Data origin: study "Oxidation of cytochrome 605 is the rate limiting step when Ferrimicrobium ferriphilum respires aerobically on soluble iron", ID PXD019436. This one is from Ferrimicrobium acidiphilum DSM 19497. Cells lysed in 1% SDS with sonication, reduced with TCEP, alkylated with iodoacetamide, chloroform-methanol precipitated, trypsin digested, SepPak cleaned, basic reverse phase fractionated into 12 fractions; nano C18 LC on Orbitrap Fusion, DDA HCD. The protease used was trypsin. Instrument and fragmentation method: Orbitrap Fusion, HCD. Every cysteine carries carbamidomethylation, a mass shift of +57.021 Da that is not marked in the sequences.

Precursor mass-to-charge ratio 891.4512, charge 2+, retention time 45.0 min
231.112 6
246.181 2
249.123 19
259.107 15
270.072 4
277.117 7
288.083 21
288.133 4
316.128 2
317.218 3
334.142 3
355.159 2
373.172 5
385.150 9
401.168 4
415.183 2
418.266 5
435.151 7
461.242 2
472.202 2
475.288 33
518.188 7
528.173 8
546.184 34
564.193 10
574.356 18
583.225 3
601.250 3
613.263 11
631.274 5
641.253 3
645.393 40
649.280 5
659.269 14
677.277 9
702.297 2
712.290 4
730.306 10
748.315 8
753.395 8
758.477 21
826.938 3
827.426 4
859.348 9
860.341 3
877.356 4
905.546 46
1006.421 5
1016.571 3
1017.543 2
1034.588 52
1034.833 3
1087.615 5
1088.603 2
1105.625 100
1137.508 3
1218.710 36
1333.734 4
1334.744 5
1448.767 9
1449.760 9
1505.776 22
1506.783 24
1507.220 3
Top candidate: EFGN[+0.9840]DIAEFIAVGTAVK (confidence 99%)
Molecular formula: C81H124N18O27; Error: -0.3 ppm; Explained intensity: 87%; Cleavages seen: 14 of 16; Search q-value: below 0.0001; Source protein: Heavy metal-binding domain-containing protein (FEAC_28580, A0A0D8FQK1); Protein positions: 118-134; Measured neutral mass: 1780.888 Da; Order not shown by the fragments: E1-F2, V16-K17
Peaks accounted for: 246.181 -> y2, 317.218 -> y3, 418.266 -> y4, 475.288 -> y5, 574.356 -> y6, 645.393 -> y7, 758.477 -> y8, 905.546 -> y9, 1034.588 -> y10, 1105.625 -> y11, 1218.710 -> y12, 1333.734 -> y13, 1448.767 -> y14, 1505.776 -> y15, 753.395 -> y15^2, 277.117 -> b2, 334.142 -> b3, 564.193 -> b5, 677.277 -> b6, 748.315 -> b7, 877.356 -> b8, 1137.508 -> b10, 1016.571 -> y10-H2O, 1087.615 -> y11-H2O, 1088.603 -> y11-NH3, 259.107 -> b2-H2O, 316.128 -> b3-H2O, 546.184 -> b5-H2O, 659.269 -> b6-H2O, 730.306 -> b7-H2O, 859.348 -> b8-H2O, 1006.421 -> b9-H2O, 249.123 -> a2, 649.280 -> a6, 288.083 -> int(GN[+0.9840]D), 401.168 -> int(GN[+0.9840]DI), 415.183 -> int(N[+0.9840]DIA), 435.151 -> int(FGN[+0.9840]D), 461.242 -> int(IAEF), 1334.744 -> y13 isotope, 1449.760 -> y14 isotope, 1506.783 -> y15 isotope